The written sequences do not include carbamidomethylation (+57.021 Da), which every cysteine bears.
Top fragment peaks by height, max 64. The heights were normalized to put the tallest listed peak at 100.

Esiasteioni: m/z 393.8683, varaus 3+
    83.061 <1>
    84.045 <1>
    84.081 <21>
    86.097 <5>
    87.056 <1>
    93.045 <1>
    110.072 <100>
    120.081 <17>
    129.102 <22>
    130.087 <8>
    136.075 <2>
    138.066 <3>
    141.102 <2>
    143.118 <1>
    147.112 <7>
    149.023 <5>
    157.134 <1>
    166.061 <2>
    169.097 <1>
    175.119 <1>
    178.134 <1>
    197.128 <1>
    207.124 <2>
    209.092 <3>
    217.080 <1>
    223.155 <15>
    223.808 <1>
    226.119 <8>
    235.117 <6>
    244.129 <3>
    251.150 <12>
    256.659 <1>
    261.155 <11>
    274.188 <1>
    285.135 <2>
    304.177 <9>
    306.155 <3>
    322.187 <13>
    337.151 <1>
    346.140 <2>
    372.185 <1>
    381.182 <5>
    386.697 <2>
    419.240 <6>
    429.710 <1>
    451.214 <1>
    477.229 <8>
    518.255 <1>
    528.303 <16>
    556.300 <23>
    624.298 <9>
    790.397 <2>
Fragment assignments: 84.045: immonium E-H2O, 84.081: immonium K-NH3, 86.097: immonium L/I, 87.056: immonium N, 110.072: immonium H, 120.081: immonium F, 129.102: y1-H2O, 130.087: y1-NH3, 141.102: int. AP-CO, 147.112: y1, 169.097: int. AP, 207.124: int. PH-CO, 217.080: int. SE, 223.155: a2, 235.117: int. PH, 244.129: y2-NH3, 251.150: b2, 261.155: y2, 285.135: int. HF, 304.177: b3-H2O, 306.155: int. APH, 322.187: b3, 372.185: y3-H2O, 381.182: y6++, 386.697: b7-H2O++, 419.240: b4, 429.710: y7++, 451.214: b8-H2O++, 477.229: y4, 528.303: a5, 556.300: b5, 624.298: y5, 790.397: b7
First choice: HLAPHFSENK
Certainty: near certain, 99%
Other candidates: nothing close
Modifications: none
Molecular formula: C53H78N16O15
Mass error: -0.2 ppm
Intensity explained: 89%
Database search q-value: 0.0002
Protein match: 2-methylcitrate dehydratase (BJF96_g2547, A0A444RX95)
Taxon: Verticillium dahliae

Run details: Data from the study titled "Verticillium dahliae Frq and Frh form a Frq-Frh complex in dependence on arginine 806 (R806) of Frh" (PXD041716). Source species: Verticillium dahliae JR2. Recorded for this sample: strain: JR2; material: mycelium; medium: simulated xylem medium; time: 2 days; extract: GFP pull-down eluate. Proteins were subjected to digestion with trypsin. The peptides were measured on Q Exactive HF. Fragment peaks have been charge-reduced to 1+ wherever their charge could be determined.